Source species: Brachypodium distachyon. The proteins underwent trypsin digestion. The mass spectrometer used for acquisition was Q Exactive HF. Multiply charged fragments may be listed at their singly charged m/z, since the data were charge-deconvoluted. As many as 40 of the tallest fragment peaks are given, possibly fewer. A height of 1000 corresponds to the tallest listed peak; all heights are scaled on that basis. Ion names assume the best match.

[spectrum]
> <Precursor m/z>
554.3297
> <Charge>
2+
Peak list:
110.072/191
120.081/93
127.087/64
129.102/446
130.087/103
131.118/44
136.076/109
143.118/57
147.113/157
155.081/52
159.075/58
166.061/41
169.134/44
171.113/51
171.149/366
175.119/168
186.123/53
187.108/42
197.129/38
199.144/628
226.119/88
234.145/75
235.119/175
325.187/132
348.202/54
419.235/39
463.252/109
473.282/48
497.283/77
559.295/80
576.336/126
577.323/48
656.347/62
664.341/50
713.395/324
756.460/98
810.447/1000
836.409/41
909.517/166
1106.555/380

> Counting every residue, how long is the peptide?
The peptide is 11 residues long.

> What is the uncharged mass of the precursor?
1106.645 Da, the result of (m/z minus 1.00728) times 2.

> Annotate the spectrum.
110.072 (Imm-H) | 129.102 (y1-H2O) | 130.087 (y1-NH3) | 147.113 (y1) | 159.075 (internal AS) | 169.134 (internal VP-CO) | 171.149 (a2) | 197.129 (internal VP) | 199.144 (b2) | 234.145 (y2) | 235.119 (internal PH) | 348.202 (internal PHI) | 463.252 (y5) | 576.336 (y6) | 713.395 (y7) | 810.447 (y8) | 909.517 (y9)

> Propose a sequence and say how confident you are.
VVVPHIASASK (0.99)

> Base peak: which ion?
The ion y8 gives the peak at m/z 810.447; it corresponds to the last 8 residues (PHIASASK), charge 1+.